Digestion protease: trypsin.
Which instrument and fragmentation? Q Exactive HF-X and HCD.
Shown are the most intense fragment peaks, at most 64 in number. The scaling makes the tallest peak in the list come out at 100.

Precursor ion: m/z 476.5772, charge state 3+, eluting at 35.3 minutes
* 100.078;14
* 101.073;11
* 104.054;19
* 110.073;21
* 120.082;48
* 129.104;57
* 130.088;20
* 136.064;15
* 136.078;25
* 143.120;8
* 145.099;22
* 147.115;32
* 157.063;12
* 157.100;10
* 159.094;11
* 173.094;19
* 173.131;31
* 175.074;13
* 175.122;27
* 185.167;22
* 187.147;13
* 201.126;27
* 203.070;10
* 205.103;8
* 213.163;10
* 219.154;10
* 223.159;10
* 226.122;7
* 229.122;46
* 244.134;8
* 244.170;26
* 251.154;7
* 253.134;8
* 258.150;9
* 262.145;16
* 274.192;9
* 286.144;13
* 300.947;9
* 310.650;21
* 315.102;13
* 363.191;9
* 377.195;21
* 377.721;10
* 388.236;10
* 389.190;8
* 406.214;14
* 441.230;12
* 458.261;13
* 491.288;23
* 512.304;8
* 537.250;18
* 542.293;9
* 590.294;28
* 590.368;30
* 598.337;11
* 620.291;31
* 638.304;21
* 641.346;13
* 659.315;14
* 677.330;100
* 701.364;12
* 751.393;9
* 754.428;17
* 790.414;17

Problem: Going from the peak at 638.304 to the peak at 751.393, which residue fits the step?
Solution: Observed 113.089, residue mass 113.084, matched to leucine or isoleucine (L/I).

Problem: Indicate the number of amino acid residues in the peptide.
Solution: It contains 12 residues.

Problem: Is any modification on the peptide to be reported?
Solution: No reportable modification.

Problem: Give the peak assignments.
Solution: y1 +R (175.122) | y2 +V (274.192) | y3 +N (388.236) | y5 +DS (590.294) | y6 +S (677.330) | y7 +L (790.414) | b3 +KYN (406.214) | b4 +M (537.250) | b5 +T (638.304) | b6 +L (751.393) | y6-H2O (659.315) | b3-NH3 (389.190) | b5-H2O (620.291) | b5-H2O²⁺ (310.650) | M immonium (104.054) | Y immonium (136.078)

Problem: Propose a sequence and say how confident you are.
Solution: KYNMTLSDSNVR
Match probability: 0.99
Other candidates: none close